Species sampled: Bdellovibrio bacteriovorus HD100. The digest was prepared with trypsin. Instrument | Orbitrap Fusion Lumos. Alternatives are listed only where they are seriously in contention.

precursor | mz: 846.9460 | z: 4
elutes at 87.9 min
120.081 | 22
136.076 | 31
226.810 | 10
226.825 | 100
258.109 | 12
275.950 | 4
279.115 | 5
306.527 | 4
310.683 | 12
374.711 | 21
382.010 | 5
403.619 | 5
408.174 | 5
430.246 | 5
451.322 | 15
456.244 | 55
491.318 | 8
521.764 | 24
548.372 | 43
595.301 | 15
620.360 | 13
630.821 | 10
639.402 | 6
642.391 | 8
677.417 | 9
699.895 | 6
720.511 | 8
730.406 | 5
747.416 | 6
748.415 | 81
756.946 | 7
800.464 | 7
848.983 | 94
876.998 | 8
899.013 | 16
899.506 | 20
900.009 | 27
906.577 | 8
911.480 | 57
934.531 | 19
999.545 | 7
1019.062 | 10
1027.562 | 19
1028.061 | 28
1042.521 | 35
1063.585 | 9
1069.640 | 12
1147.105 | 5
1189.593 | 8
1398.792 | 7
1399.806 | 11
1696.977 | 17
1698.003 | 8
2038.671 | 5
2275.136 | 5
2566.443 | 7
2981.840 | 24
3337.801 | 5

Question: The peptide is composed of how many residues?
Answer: A total of 25 residues.

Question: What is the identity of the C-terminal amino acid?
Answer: Arginine [R].

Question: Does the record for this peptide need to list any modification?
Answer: Yes, it bears a TMTpro tag on the N-terminus and a TMTpro tag on K24.

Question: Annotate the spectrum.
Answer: 720.511 (y3 +IK(tmtpro)R), 906.577 (y5 +AD), 1069.640 (y6 +Y), 642.391 (y8^2 +TI), 1398.792 (y9 +D), 699.895 (y9^2), 899.013 (y13^2), 934.531 (y14^2 +A), 1027.562 (y16^2 +GE), 491.318 (b2 +(tmtpro)-SV), 620.360 (b3 +E), 748.415 (b4 +Q), 911.480 (b5 +Y), 1042.521 (b6 +M), 1189.593 (b7 +F), 1019.062 (y16-NH3^2), 730.406 (b4-H2O), 258.109 (internal AGE), 120.081 (immonium F), 136.076 (immonium Y), 1028.061 (y16^2 isotope), 1399.806 (y9 isotope)

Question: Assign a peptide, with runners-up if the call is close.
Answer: (tmtpro)-SVEQYMFAAGEATPSIDTIYADIK(tmtpro)R
Probability: 99%
Not ruled out: none in contention